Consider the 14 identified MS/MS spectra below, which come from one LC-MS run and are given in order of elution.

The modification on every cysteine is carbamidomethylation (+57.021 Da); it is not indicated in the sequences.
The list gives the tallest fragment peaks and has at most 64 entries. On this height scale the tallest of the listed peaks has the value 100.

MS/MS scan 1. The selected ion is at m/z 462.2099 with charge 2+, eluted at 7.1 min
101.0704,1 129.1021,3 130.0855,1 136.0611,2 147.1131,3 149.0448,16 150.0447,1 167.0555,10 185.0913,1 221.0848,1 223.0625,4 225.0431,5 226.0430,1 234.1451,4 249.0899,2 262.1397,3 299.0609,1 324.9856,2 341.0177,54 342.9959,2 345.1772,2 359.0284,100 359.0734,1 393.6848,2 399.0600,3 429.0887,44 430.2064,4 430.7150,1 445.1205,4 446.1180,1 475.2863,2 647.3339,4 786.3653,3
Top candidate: M(+15.99)EGDLQSK
Posterior probability: 0.90
Close rivals: none
Molecular formula: C36H62N10O16S
Backbone bonds with an ion: 4 of 7
Precursor neutral mass: 922.405 Da
Ions assigned:
ion	m/z
immonium Q	101.0704
y1-H2O	129.1021
y1-NH3	130.0855
y1	147.1131
y2	234.1451
a2	249.0899
y3-NH3	345.1772
y4	475.2863
y6	647.3339

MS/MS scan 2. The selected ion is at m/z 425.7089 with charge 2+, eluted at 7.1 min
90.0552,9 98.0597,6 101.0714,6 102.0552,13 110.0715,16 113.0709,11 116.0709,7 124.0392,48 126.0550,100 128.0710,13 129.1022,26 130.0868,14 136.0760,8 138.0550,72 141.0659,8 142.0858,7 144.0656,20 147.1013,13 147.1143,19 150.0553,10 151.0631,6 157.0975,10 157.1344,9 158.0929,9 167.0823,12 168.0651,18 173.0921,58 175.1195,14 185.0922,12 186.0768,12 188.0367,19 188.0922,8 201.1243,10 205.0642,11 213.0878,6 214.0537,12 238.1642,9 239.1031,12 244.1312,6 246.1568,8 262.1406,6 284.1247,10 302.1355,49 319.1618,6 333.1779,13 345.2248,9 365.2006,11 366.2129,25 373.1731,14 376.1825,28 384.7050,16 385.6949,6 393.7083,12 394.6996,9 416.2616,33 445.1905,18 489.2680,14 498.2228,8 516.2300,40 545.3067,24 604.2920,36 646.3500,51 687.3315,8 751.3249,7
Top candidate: GM(+15.99)TEAVAR
Posterior probability: 0.90
Close rivals: none
Molecular formula: C33H59N11O13S
Backbone bonds with an ion: 6 of 7
Precursor neutral mass: 849.403 Da
Ions assigned:
ion	m/z
immonium E	102.0552
b2-CH4SO	141.0659
y1-NH3	158.0929
y1	175.1195
b2	205.0642
y2	246.1568
y3	345.2248
parent-CH4SO++	393.7083
y4	416.2616
y5	545.3067
y6	646.3500
Further peaks fit a co-eluting peptide: TM(+15.99)DIGGDK (2+), giving y1 147.1143, y2 262.1406, y3 319.1618, y4 376.1825, y5 489.2680, y6 604.2920, y7 751.3249

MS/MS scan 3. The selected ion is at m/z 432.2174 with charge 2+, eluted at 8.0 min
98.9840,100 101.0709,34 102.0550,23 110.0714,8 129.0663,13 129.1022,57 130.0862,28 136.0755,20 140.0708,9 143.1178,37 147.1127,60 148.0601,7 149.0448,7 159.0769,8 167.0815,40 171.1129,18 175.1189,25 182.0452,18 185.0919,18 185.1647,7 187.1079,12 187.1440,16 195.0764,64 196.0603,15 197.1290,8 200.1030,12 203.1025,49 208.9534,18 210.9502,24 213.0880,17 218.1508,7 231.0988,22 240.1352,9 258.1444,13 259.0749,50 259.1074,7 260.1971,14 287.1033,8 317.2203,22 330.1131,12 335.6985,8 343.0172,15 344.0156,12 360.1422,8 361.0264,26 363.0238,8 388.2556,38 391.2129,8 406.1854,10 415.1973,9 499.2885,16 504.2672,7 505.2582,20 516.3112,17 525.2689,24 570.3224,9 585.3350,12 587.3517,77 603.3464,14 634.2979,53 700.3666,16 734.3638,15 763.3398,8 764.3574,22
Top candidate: EM(+15.99)AQAGLK
Posterior probability: 0.90
Close rivals: none
Molecular formula: C35H62N10O13S
Backbone bonds with an ion: 6 of 7
Precursor neutral mass: 862.420 Da
Ions assigned:
ion	m/z
immonium Q	101.0709
a1	102.0550
y1-H2O	129.1022
y1-NH3	130.0862
y1	147.1127
b2-CH4SO	213.0880
b2-H2O	259.0749
y2	260.1971
y3	317.2203
b3-H2O	330.1131
y4	388.2556
y5-NH3	499.2885
y5	516.3112
y6-NH3	570.3224
y6	587.3517
Further peaks fit a co-eluting peptide: TEEVCAR (2+), giving y1 175.1189, b2 231.0988, b3 360.1422, y3 406.1854, y4 505.2582, y5 634.2979, y6 763.3398

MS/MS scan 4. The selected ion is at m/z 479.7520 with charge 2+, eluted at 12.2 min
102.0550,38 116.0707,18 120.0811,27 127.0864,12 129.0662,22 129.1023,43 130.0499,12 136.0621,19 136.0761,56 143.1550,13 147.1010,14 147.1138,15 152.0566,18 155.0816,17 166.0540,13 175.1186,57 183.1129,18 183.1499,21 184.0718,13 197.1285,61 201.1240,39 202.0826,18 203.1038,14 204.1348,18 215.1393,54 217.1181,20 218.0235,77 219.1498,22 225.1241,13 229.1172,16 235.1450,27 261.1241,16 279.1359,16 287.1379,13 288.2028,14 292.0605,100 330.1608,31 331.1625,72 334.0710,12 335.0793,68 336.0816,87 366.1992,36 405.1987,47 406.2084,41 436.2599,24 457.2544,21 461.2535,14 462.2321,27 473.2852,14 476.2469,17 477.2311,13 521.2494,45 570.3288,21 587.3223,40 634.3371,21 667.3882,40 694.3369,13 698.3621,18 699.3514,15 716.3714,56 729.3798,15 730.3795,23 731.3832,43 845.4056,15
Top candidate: EIENNAIR
Posterior probability: 0.99
Close rivals: none
Molecular formula: C39H67N13O15
Backbone bonds with an ion: 5 of 7
Precursor neutral mass: 957.489 Da
Ions assigned:
ion	m/z
a1	102.0550
y1	175.1186
a2	215.1393
b2-H2O	225.1241
y2	288.2028
y4	473.2852
y5	587.3223
y6-H2O	698.3621
y6-NH3	699.3514
y6	716.3714

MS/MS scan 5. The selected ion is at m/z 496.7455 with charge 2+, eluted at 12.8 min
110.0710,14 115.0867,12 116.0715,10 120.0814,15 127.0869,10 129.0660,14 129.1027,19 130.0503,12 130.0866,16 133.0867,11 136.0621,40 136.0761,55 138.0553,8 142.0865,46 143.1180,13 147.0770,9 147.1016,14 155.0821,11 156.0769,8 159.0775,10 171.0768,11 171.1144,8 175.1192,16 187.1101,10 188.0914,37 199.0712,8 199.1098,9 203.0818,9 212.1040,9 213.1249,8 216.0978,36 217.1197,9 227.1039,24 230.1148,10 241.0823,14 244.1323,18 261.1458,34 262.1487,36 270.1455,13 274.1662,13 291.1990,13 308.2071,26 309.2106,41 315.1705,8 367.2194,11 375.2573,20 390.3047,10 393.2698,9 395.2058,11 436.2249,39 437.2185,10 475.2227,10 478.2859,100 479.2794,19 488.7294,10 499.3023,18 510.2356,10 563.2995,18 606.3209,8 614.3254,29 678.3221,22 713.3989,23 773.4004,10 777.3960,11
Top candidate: TNVDLQM(+15.99)R
Posterior probability: 0.90
Close rivals: none
Molecular formula: C39H69N13O15S
Backbone bonds with an ion: 4 of 7
Precursor neutral mass: 991.476 Da
Ions assigned:
ion	m/z
y1	175.1192
b2-NH3	199.0712
b2	216.0978
b3	315.1705
y7-H2O++	437.2185
y4-CH4SO	499.3023
y4	563.2995
y5-CH4SO	614.3254
y5	678.3221
y6-CH4SO	713.3989
y6	777.3960

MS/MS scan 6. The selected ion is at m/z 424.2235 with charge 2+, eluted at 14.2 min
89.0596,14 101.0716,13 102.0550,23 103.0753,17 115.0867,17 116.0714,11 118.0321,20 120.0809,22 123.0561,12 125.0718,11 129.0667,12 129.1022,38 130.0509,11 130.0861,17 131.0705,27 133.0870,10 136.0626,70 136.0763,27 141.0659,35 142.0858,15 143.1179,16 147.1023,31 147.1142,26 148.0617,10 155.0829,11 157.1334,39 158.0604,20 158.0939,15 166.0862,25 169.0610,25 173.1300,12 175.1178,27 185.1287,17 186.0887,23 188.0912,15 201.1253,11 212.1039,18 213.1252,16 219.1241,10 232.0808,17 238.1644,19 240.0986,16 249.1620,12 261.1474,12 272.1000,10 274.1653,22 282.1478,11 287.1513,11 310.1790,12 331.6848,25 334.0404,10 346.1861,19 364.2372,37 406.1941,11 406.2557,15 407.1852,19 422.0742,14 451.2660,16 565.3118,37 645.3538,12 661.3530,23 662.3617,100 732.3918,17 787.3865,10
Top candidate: ANPNYLR
Posterior probability: 0.95
Close rivals: none
Molecular formula: C37H58N12O11
Backbone bonds with an ion: 4 of 6
Precursor neutral mass: 846.432 Da
Ions assigned:
ion	m/z
immonium Y	136.0763
a2	158.0939
b2-NH3	169.0610
y1	175.1178
b2	186.0887
y5++	331.6848
y3	451.2660
y4	565.3118
y5	662.3617

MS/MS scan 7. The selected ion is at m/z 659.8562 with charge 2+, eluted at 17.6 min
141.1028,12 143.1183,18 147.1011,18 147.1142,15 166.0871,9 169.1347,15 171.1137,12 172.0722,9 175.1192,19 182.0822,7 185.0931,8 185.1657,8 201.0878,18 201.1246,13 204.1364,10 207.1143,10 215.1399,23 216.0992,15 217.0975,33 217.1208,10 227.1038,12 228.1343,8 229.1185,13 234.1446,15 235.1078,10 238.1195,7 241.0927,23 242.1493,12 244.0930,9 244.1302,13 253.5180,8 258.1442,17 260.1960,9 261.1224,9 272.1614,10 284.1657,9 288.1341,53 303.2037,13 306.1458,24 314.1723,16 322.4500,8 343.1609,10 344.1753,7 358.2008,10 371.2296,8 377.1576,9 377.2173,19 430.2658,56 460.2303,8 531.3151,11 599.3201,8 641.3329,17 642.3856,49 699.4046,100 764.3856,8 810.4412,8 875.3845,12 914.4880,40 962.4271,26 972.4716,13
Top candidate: FSAVSQPATPVSK
Posterior probability: 0.99
Close rivals: none
Molecular formula: C59H95N15O19
Backbone bonds with an ion: 8 of 12
Precursor neutral mass: 1317.698 Da
Ions assigned:
ion	m/z
y1	147.1142
a2	207.1143
b2-H2O	217.0975
y2-NH3	217.1208
y2	234.1446
b2	235.1078
internal SAV	258.1442
b3-H2O	288.1341
b3	306.1458
y4	430.2658
y5	531.3151
y7	699.4046
y8-NH3	810.4412
y9	914.4880

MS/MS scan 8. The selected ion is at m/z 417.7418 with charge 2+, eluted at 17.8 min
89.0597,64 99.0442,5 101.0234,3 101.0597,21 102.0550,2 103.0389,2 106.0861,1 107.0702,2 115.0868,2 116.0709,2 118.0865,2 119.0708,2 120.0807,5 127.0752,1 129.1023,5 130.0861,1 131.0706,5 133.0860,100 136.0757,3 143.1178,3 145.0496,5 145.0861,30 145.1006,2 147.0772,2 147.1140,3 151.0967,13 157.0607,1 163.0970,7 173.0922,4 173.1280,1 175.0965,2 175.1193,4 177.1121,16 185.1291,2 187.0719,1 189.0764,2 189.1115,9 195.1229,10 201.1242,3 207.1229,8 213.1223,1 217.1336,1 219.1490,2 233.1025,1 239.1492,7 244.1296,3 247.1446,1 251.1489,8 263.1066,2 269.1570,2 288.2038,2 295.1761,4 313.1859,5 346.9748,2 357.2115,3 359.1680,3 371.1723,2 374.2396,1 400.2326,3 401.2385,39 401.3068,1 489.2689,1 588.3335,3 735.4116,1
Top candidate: VFVDAGVK
Posterior probability: 0.90
Close rivals: none
Molecular formula: C39H63N9O11
Backbone bonds with an ion: 5 of 7
Precursor neutral mass: 833.469 Da
Ions assigned:
ion	m/z
immonium F	120.0807
y1-H2O	129.1023
y1-NH3	130.0861
y1	147.1140
a2	219.1490
b2	247.1446
y4-NH3	357.2115
y4	374.2396
y5	489.2689
y6	588.3335
y7	735.4116

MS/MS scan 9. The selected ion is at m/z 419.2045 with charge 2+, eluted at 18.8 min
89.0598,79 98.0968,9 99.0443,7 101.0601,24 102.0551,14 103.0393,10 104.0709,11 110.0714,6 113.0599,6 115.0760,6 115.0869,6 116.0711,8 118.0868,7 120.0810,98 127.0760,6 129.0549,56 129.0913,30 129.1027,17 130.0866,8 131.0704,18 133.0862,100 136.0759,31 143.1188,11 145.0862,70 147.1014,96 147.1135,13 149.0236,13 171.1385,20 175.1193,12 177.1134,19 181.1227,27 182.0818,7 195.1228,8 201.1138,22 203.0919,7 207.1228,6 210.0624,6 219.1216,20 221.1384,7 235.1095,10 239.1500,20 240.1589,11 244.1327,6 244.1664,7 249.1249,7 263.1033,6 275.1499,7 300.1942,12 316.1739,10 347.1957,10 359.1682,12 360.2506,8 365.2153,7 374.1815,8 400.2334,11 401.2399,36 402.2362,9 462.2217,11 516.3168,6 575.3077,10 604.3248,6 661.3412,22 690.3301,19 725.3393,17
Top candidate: FDIDAEK
Posterior probability: 0.99
Close rivals: none
Molecular formula: C37H56N8O14
Backbone bonds with an ion: 5 of 6
Precursor neutral mass: 836.394 Da
Ions assigned:
ion	m/z
immonium E	102.0551
immonium F	120.0810
y1-H2O	129.1027
y1-NH3	130.0866
y1	147.1135
a2	235.1095
b2	263.1033
y3	347.1957
y4	462.2217
y5	575.3077
y6	690.3301

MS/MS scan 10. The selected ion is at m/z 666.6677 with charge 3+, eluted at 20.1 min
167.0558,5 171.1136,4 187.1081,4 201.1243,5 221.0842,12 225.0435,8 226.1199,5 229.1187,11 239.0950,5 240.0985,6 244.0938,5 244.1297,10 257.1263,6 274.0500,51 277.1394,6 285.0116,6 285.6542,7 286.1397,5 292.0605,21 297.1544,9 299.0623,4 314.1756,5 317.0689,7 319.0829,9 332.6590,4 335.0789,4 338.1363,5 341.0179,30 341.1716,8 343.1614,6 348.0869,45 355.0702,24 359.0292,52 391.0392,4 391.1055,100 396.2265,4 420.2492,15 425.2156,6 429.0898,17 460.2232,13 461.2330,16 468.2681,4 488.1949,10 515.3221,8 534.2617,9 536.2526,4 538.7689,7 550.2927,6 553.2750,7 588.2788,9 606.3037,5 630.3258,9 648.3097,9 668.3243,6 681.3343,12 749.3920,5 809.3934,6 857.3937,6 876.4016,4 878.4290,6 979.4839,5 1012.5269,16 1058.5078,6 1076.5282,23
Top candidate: GAPAQQQQLPTESM(+15.99)GPTLK
Posterior probability: 0.90
Close rivals: none
Molecular formula: C84H140N24O30S
Backbone bonds with an ion: 11 of 18
Precursor neutral mass: 1996.981 Da
Ions assigned:
ion	m/z
b3	226.1199
b4	297.1544
b5	425.2156
y5	515.3221
b6-NH3	536.2526
y10++	538.7689
b6	553.2750
b7	681.3343
y7	749.3920
b8	809.3934
y8	878.4290
y9	979.4839
y10-H2O	1058.5078
y10	1076.5282

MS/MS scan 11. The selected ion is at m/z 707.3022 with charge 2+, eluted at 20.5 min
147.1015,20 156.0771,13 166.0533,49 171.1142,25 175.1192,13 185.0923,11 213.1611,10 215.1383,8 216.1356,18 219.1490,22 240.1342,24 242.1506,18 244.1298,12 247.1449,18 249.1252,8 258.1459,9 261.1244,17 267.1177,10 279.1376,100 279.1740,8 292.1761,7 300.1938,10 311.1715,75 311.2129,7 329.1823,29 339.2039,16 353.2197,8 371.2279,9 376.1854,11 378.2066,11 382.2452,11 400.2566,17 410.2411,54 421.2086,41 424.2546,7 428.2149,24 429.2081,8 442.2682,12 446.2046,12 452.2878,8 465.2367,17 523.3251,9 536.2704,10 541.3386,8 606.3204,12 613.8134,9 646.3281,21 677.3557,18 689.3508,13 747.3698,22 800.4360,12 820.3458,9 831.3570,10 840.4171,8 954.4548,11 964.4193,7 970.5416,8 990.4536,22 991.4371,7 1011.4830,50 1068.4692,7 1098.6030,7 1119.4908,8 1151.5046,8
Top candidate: M(+15.99)FEGLDNDAETR
Posterior probability: 0.90
Close rivals: none
Molecular formula: C57H88N16O24S
Backbone bonds with an ion: 4 of 11
Precursor neutral mass: 1412.590 Da
Ions assigned:
ion	m/z
y1	175.1192
a2	267.1177
y7	820.3458
y9	990.4536
y10	1119.4908

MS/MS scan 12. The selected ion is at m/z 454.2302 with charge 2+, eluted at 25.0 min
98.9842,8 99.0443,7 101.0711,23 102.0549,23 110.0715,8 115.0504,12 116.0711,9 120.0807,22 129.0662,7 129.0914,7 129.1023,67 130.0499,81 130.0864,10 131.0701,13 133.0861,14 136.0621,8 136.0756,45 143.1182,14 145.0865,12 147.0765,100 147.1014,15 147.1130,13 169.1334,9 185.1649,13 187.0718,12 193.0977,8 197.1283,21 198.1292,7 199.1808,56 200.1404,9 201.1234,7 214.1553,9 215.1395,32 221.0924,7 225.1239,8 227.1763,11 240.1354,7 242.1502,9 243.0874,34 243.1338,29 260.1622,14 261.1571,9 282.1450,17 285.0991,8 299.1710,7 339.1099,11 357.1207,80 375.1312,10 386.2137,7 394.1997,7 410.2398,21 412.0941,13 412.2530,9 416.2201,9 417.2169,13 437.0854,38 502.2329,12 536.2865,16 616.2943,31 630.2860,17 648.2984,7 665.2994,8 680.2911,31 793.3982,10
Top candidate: QLGYGELQ
Posterior probability: 0.95
Close rivals: none
Molecular formula: C40H62N10O14
Backbone bonds with an ion: 4 of 7
Precursor neutral mass: 906.446 Da
Ions assigned:
ion	m/z
a1	101.0711
immonium E	102.0549
y1-H2O	129.0662
y1-NH3	130.0499
immonium Y	136.0756
y1	147.0765
a2	214.1553
b2-NH3	225.1239
b2	242.1502
y2-NH3	243.1338
y2	260.1622
b3-NH3	282.1450
b3	299.1710
b5-NH3	502.2329
b6-H2O	630.2860
b6	648.2984

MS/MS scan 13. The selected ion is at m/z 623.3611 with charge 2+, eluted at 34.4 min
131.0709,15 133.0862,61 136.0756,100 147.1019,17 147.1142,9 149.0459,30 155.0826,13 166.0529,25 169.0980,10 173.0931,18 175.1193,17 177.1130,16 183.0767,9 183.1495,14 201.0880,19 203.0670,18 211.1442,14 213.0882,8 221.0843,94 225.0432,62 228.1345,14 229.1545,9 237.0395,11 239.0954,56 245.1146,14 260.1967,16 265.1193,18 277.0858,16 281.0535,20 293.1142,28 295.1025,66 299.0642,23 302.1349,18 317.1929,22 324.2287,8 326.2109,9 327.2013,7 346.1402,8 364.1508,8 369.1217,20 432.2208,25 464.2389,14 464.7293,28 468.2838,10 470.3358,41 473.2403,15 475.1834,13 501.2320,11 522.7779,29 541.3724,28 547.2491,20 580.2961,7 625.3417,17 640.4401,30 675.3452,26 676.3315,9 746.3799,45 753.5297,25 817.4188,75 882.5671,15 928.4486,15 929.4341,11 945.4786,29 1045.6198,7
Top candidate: EAYELVAPILK
Posterior probability: 0.99
Close rivals: none
Molecular formula: C59H96N12O17
Backbone bonds with an ion: 8 of 10
Precursor neutral mass: 1244.708 Da
Ions assigned:
ion	m/z
immonium Y	136.0756
y1	147.1142
a2	173.0931
b2-H2O	183.0767
b2	201.0880
y2	260.1967
internal PIL	324.2287
b3-H2O	346.1402
b3	364.1508
y4	470.3358
b4-H2O	475.1834
y5	541.3724
y6	640.4401
y7	753.5297
y8	882.5671
y9	1045.6198
Further peaks fit a co-eluting peptide: SDVQAAKDDAAR (2+), giving y1 175.1193, b2 203.0670, b3 302.1349, y3 317.1929, y4 432.2208, b5 501.2320, y5 547.2491, y6 675.3452, y7 746.3799, y8 817.4188, y9 945.4786

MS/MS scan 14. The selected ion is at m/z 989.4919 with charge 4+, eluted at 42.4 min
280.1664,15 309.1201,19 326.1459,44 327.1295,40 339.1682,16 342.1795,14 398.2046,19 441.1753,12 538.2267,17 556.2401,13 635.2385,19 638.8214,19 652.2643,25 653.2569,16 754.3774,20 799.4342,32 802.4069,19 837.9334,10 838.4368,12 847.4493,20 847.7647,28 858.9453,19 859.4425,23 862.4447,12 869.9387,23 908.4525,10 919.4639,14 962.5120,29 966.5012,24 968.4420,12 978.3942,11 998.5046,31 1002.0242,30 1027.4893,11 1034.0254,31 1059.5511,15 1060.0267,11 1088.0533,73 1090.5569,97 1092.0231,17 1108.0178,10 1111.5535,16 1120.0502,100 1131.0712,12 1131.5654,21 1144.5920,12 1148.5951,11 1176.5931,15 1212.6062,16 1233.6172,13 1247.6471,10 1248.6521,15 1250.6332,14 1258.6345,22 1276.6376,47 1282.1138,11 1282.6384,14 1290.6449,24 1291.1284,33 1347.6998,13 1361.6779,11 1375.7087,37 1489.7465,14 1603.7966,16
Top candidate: DIATRLEYQWVNNIGDAGTVGTRPDNGM(+15.99)LSLGVSYR
Posterior probability: 0.90
Close rivals: none
Molecular formula: C170H268N50O57S
Backbone bonds with an ion: 13 of 35
Precursor neutral mass: 3953.938 Da
Ions assigned:
ion	m/z
internal PDN	327.1295
internal NNI	342.1795
b10++	638.8214
b7	799.4342
b13++	802.4069
y16-CH4SO++	837.9334
y16-CH4SO++ M+1	838.4368
b14++	858.9453
b14++ M+1	859.4425
y16++	869.9387
y17++	919.4639
b8	962.5120
y19-CH4SO++	966.5012
y19++	998.5046
y20-CH4SO++	1002.0242
y20++	1034.0254
y22-CH4SO++	1088.0533
b9	1090.5569
y22-NH3++	1111.5535
y22++	1120.0502
y23-CH4SO++	1144.5920
y23++	1176.5931
y11	1212.6062
y24++	1233.6172
a10	1248.6521
b10-H2O	1258.6345
b10	1276.6376
y25-NH3++	1282.1138
y25++	1290.6449
b11	1375.7087
b12	1489.7465
b13	1603.7966

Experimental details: The protein sample was treated with trypsin for digestion. Spectra from Orbitrap Exploris 240, fragmentation method HCD.